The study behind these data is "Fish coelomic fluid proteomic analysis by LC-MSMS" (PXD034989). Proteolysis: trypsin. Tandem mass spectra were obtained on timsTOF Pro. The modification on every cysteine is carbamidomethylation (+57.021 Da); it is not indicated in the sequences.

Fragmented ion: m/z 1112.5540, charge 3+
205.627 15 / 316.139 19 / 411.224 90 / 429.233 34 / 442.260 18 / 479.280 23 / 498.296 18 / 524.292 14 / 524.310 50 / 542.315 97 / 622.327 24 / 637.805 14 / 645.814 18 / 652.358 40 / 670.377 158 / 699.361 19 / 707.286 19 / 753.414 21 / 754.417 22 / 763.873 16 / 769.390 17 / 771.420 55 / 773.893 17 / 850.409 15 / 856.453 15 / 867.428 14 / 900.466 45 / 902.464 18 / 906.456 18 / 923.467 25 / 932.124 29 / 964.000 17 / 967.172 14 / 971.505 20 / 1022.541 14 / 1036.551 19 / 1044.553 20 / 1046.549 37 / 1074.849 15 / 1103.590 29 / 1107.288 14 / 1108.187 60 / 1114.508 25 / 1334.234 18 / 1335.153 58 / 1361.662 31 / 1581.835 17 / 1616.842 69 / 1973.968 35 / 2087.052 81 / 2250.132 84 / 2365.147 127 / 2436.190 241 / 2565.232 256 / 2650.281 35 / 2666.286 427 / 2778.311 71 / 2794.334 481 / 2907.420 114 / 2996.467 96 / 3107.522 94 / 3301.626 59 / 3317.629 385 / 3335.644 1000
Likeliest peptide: LDLSLQTEADYLELDAALAQQQHAFTGFAR
Reliability: high, 98%
Other candidates: none in contention
Formula: C148H227N39O49; Monoisotopic mass: 3334.6470 Da; Precursor mass error: -2.0 ppm; Matched intensity: 73%; Backbone bonds with an ion: 15 of 29; Residues the ladder does not order: L1-D2, L3-S4, E13-D15, A16-L18, A24-R30
Fragment annotation:
  411.22 b4-H2O
  429.23 b4
  524.31 b5-H2O
  542.32 b5
  645.81 y11²⁺
  652.36 b6-H2O
  670.38 b6
  753.41 b7-H2O
  769.39 y7
  771.42 b7
  900.47 b8
  906.46 y8
  971.51 b9
  1361.66 y12
  1616.84 y15
  1973.97 y18
  2087.05 y19
  2250.13 y20
  2365.15 y21
  2436.19 y22
  2565.23 y23
  2666.29 y24
  2794.33 y25
  2907.42 y26
  3107.52 y28
  3335.64 p